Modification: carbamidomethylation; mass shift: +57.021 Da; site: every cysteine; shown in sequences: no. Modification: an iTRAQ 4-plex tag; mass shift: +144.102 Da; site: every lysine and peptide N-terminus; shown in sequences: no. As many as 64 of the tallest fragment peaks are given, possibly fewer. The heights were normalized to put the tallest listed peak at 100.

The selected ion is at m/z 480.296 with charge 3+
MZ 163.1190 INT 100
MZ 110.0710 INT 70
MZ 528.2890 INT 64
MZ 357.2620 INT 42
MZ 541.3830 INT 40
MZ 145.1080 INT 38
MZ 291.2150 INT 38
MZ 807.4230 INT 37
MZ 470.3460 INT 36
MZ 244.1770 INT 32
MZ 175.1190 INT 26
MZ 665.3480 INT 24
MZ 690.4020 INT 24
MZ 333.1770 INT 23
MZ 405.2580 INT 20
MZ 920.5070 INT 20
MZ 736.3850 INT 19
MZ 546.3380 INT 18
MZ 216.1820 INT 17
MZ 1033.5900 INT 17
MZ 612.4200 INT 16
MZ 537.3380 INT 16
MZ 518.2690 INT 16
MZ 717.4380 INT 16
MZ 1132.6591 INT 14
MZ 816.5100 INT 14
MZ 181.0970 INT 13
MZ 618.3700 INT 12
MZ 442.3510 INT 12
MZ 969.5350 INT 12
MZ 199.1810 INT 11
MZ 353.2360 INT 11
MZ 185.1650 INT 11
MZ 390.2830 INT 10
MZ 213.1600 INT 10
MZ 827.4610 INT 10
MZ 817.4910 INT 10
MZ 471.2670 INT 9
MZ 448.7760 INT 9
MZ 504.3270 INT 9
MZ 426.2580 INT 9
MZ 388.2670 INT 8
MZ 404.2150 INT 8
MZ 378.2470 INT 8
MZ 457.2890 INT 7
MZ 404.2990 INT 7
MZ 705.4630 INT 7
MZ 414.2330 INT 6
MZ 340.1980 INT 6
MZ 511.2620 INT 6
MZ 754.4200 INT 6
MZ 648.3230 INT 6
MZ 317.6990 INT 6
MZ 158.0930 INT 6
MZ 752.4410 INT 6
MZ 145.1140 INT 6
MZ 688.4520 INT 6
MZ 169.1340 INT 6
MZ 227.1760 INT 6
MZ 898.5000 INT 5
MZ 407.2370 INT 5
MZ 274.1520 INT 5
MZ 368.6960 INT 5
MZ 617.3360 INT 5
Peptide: VLLLHLEEGK 0.40; else VLFELTGRSK isolated at M+1 0.05
The fragments do not clearly separate these candidates.
Annotation, assuming the first: 291.2150 y1 | 244.1770 b1 | 357.2620 b2 | 470.3460 b3 | 546.3380 b8²⁺ | 216.1820 a1 | 442.3510 a3 | 110.0710 Imm-H | 145.1080 intact tag

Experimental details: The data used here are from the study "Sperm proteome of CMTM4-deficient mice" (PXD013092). Sampled organism(s): Mus musculus. Digestion enzyme: trypsin. Run on Q Exactive.